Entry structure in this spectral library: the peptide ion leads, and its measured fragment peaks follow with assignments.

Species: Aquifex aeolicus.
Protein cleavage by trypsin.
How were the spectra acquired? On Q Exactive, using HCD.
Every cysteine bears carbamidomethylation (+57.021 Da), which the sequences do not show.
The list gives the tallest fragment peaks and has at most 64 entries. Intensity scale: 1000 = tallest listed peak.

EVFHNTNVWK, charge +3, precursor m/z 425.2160
(159.0918 257) [imm(W)]
(159.1119 101)
(166.0617 121)
(169.1332 59)
(173.1284 188)
(175.1189 242)
(183.1128 846)
(187.1078 82)
(187.1441 922)
(197.1282 59)
(199.1804 157)
(201.1231 233) [a2]
(211.1077 69) [b2-H2O]
(215.1389 190)
(223.1551 55)
(227.1757 53)
(231.1128 56)
(234.1239 67)
(235.1202 73)
(251.1502 126)
(252.1083 57)
(257.1389 81)
(260.1970 53)
(268.1083 66)
(271.1408 61)
(274.1873 83)
(285.1342 280)
(288.1707 71)
(316.1662 68) [y2-NH3]
(333.1919 253) [y2]
(348.1776 124)
(364.2340 280)
(369.6651 103)
(407.7012 159)
(416.7066 193)
(430.2170 91)
(432.2617 90) [y3]
(441.2189 105) [y7-NH3^2]
(444.2188 83)
(449.7303 118) [y7^2]
(462.2574 94)
(495.2349 84) [b4-H2O]
(506.2426 67)
(514.7516 86) [y8-NH3^2]
(523.2665 106) [y8^2]
(529.2799 91) [y4-NH3]
(529.7932 58)
(530.2903 88)
(535.2877 107)
(541.2748 83)
(544.3168 73)
(546.3063 65) [y4]
(555.3254 134)
(575.3392 64)
(587.3518 58)
(598.2940 164)
(609.2797 131) [b5-H2O]
(636.3429 54)
(648.3727 108)
(695.3463 1000)
(737.3864 97)
(744.3720 103) [y6-NH3]
(761.3933 112) [y6]
(832.4086 58)
Reliability: very strong, 99%

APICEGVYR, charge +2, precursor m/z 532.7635
(152.2780 65)
(167.0549 71)
(169.0971 312) [b2]
(173.0549 76)
(175.1187 235) [y1]
(182.0445 65)
(183.1128 166)
(183.1490 440)
(199.1804 149)
(200.1024 195)
(201.1232 123)
(204.1341 158)
(211.1430 63)
(215.1389 103)
(221.0911 249)
(225.0430 114)
(227.1752 79)
(228.1350 92)
(229.1179 98)
(234.1455 110)
(239.0952 264)
(245.0779 93)
(247.1080 72)
(249.1595 93)
(288.2019 102)
(292.1299 153)
(299.0626 76)
(302.0985 68)
(303.1772 161)
(335.1752 83)
(344.1481 115)
(353.9199 64)
(448.7180 69) [y7^2]
(464.7275 108)
(494.2732 160) [y4]
(497.2457 520) [y8^2]
(524.7432 151)
(557.3083 97)
(558.3060 174)
(608.2731 187)
(623.3170 257) [y5]
(624.3121 79)
(674.3851 193)
(720.3812 72)
(734.3462 97)
(738.3295 72)
(760.4000 86)
(772.3958 102)
(773.4321 64)
(779.4013 80)
(783.3433 1000) [y6]
(786.4393 95)
(836.3898 241)
(896.4279 463) [y7]
(951.4189 169)
(965.4823 124)
Reliability: very strong, 99%

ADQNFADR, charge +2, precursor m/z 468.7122
(158.0923 43) [y1-NH3]
(159.0766 311) [a2]
(175.1192 559) [y1]
(187.0714 361) [b2]
(198.0873 38)
(204.0981 66)
(209.0554 28)
(225.0982 35)
(226.0820 108)
(227.0656 41)
(243.1094 65) [int(QN)]
(244.0928 178) [int(DQ)]
(254.6282 53) [y4^2]
(273.1193 50) [y2-NH3]
(276.0654 41)
(290.1459 411) [y2]
(297.1199 39) [b3-H2O]
(315.1291 83) [b3]
(328.1282 51)
(333.1890 50)
(341.1110 28)
(344.1578 47) [y3-NH3]
(349.1158 37)
(356.1265 32)
(358.1653 35)
(358.2104 32)
(358.6568 36)
(361.1830 780) [y3]
(366.6750 342) [y6-H2O^2]
(373.1507 61)
(375.6821 40) [y6^2]
(384.1552 34)
(394.1367 36)
(399.1674 90)
(405.1096 48)
(407.1649 30)
(412.1488 45) [b4-NH3]
(415.6765 48)
(416.1708 40)
(427.1625 34)
(429.1752 48) [b4]
(432.2567 78)
(496.1848 30)
(508.2520 744) [y4]
(531.2233 30)
(531.3270 47)
(576.2417 36) [b5]
(588.2469 49)
(605.2700 161) [y5-NH3]
(622.2948 1000) [y5]
(660.3655 70)
(676.3035 82)
(716.2964 80)
(732.3367 63) [y6-H2O]
(733.3276 432) [y6-NH3]
(750.3537 452) [y6]
(775.4006 37)
(789.3923 36)
(813.3131 67)
(848.3521 46) [y7-NH3]
(858.3396 36)
(865.3777 169) [y7]
(875.3724 35)
(876.3485 128)
Reliability: very strong, 99%

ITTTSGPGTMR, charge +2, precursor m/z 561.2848
(152.1044 31)
(157.0947 38)
(169.1308 33)
(171.0739 20)
(175.1066 102) [int(TT-CO)]
(175.1180 36) [y1]
(185.0921 143) [int(TT-H2O)]
(187.1441 381) [a2]
(187.1593 21)
(188.1448 22)
(197.1285 183) [b2-H2O]
(203.1026 123) [int(TT)]
(215.1389 256) [b2]
(228.0946 21)
(240.1311 30)
(254.1478 18)
(268.1262 30)
(272.1206 33)
(280.1619 34)
(281.1440 54) [y5^2]
(286.1376 30)
(298.1760 139) [b3-H2O]
(306.1592 43) [y2]
(309.6527 27) [y6^2]
(337.1476 16)
(344.1637 28) [y7-H2O^2]
(355.1571 20)
(373.1718 21)
(381.2111 16)
(385.6822 35)
(394.6870 37) [y8-H2O^2]
(399.2237 52) [b4-H2O]
(403.6915 30) [y8^2]
(407.2038 23) [y3]
(412.1803 26)
(414.6890 40)
(423.1997 96)
(436.2083 219)
(445.2143 39) [y9-H2O^2]
(450.2343 16)
(464.2277 38) [y4]
(473.7190 21)
(477.7252 33)
(486.7320 280)
(534.7590 29)
(543.2745 54) [b6-H2O]
(544.2560 34) [y5-NH3]
(601.2754 38) [y6-NH3]
(618.3027 469) [y6]
(687.3235 24) [y7-H2O]
(688.3135 17) [y7-NH3]
(705.3343 797) [y7]
(762.3575 17)
(788.3767 26) [y8-H2O]
(806.3820 562) [y8]
(863.4053 47)
(871.3994 38)
(889.4176 51) [y9-H2O]
(907.4290 1000) [y9]
(964.4518 16)
(972.4545 39)
(990.4721 29) [y10-H2O]
(1008.4756 387) [y10]
(1018.4610 27)
Reliability: very strong, 99%